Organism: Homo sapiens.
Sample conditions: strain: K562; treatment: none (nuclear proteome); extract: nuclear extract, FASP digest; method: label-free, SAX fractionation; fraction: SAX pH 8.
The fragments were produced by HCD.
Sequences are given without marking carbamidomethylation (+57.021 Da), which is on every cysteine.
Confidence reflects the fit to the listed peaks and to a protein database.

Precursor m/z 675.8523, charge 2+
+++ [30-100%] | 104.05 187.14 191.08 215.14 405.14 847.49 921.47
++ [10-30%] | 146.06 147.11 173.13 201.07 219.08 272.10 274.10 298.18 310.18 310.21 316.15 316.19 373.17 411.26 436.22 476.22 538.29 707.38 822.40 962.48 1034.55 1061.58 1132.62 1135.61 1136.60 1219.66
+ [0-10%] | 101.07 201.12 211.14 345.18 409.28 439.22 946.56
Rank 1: MSADVPLVVEYK
Est. probability: 99%
PTMs: none
Measured neutral mass: 1349.690 Da
Residues whose order the peaks leave open: P6-V8
Marked peaks:
ion	m/z
y1	147.11
y2	310.18
y3	439.22
y4	538.29
y7	847.49
y8	946.56
y9	1061.58
y10	1132.62
y11	1219.66
b2	219.08
b4	405.14
b2-H2O	201.07
b3-H2O	272.10
a2	191.08
internal-PL	211.14
internal-SAD	274.10
internal-VPL	310.21
internal-SADV	373.17
internal-VPLV	409.28
Imm-M	104.05